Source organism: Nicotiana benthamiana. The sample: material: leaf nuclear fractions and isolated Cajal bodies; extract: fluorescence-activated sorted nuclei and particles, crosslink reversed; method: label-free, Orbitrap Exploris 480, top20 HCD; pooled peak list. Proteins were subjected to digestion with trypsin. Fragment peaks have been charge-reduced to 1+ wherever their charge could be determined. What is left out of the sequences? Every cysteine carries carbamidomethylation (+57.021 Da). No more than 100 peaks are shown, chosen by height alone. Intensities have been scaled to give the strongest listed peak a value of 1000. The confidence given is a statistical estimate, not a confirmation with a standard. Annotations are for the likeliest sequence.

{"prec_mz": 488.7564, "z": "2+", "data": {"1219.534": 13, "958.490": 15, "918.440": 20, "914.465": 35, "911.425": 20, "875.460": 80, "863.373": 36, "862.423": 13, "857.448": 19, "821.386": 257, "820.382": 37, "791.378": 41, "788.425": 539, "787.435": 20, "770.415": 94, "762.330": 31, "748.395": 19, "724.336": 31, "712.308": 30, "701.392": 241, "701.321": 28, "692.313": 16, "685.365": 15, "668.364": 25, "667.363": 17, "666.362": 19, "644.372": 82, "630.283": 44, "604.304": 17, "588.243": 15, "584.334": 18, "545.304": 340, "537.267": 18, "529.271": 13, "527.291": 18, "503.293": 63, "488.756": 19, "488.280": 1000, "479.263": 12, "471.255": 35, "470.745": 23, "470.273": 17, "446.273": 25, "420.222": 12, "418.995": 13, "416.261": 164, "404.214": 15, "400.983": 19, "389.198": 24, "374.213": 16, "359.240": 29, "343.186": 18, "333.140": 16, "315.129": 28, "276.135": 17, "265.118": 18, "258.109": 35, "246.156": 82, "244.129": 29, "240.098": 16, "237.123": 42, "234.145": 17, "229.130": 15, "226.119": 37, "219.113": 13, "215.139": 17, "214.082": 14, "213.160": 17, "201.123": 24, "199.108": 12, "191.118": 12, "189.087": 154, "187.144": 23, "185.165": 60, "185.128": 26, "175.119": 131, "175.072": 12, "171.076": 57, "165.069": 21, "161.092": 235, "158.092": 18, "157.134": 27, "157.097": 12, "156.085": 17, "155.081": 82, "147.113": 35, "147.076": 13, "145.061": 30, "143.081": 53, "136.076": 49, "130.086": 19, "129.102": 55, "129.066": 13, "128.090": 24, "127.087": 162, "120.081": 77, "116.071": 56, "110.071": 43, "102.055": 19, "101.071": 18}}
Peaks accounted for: y(1)+ +R 175.12 | y(2)+ +A 246.16 | y(3)+ +I 359.24 | y(4)+ +G 416.26 | y(5)+ +E 545.30 | y(6)+ +V 644.37 | y(7)+ +G 701.39 | y(8)+ +S 788.43 | y(9)+ +S 875.46 | b(2)+ +TS 189.09 | b(4)+ +SG 333.14 | y(1)-NH3+ 158.09 | y(2)-NH3+ 229.13 | y(5)-H2O+ 527.29 | y(8)-H2O+ 770.42 | y(9)-H2O+ 857.45 | b(2)-H2O+ 171.08 | b(3)-H2O+ 258.11 | b(4)-H2O+ 315.13 | a(2)+ 161.09 | parent++ 488.76 | GV-CO internal 129.10 | SG internal 145.06 | SS-CO internal 147.08 | GV internal 157.10 | IA-CO internal 157.13 | SS internal 175.07 | IA internal 185.13 | SGV-H2O internal 226.12 | SGV internal 244.13 | immonium E 102.06
Suggested sequence: TSSGVEGIAR
How sure: firm, 99%
Calculated monoisotopic mass: 975.4985 Da | Explained intensity: 46% | Neutral mass: 975.498 Da